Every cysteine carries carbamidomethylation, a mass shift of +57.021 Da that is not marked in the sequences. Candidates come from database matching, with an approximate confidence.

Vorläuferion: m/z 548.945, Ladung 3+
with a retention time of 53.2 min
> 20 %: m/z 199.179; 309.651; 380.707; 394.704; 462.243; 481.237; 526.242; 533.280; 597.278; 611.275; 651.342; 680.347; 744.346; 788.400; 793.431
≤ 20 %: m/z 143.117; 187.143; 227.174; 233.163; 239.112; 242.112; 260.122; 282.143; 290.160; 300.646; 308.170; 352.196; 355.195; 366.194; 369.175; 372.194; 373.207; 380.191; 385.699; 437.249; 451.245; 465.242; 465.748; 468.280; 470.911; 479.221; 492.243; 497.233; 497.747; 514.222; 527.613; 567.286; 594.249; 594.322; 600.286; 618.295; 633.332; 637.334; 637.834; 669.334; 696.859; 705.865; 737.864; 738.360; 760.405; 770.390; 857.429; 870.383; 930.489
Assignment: GIHTLEHLFAGFM(+15.99)R [99%]
Mods: oxidation on M13 | Matched intensity: 64% | Bond coverage: 7 of 13 | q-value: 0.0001 | Order not shown by the fragments: G1-I2, T4-E6, G11-R14
Explained peaks:
ion	m/z
y6-CH4SO	680.347
y5-CH4SO	533.280
b7++	394.704
y6	744.346
y5	597.278
b6	651.342
y7-CH4SO	793.431
b7	788.400
y4-CH4SO	462.243
y4	526.242
int. HTLE	481.237
b3	308.170
b3-H2O	290.160
a2	143.117
b8++	451.245
y7	857.429
b7-H2O++	385.699
y11-CH4SO++ 13C	637.834
y11-CH4SO++	637.334
int. IHT	352.196
prec-CH4SO+++	527.613
b6-H2O	633.332
y12+++	492.243
y12-CH4SO++	705.865
a7	760.405
y8-CH4SO++	465.748
y12++ 13C	738.360
y11++	669.334
b7-H2O	770.390
y12++	737.864
y8-CH4SO	930.489
y8++	497.747
int. LEH	380.191

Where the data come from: Digestion was done with trypsin. Run on Orbitrap Fusion Lumos, fragmented with HCD.